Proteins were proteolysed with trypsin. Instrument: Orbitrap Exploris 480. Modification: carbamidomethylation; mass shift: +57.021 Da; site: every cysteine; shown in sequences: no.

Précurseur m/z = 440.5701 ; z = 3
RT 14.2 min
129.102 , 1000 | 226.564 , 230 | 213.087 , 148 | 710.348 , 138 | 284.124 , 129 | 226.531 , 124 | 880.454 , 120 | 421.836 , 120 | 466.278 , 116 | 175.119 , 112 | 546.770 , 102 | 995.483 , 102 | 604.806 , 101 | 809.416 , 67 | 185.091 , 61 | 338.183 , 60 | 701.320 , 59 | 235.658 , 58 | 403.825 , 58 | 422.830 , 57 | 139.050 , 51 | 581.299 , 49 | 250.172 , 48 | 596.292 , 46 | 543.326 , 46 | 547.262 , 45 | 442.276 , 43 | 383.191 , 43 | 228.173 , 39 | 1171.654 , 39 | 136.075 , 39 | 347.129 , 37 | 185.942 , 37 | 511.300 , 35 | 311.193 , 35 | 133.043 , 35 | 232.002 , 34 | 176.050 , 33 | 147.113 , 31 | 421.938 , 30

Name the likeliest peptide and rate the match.
VKPDAVEDYRK (0.99)

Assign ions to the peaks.
129.102 y1-H2O; 136.075 immonium Y; 147.113 y1; 228.173 b2; 284.124 int PDA; 383.191 int PDAV; 466.278 y3; 546.770 y9++; 710.348 y5; 809.416 y6; 880.454 y7; 995.483 y8

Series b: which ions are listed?
b2.

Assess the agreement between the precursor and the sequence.
The calculated m/z comes out at 440.5700, for an error of +0.3 ppm.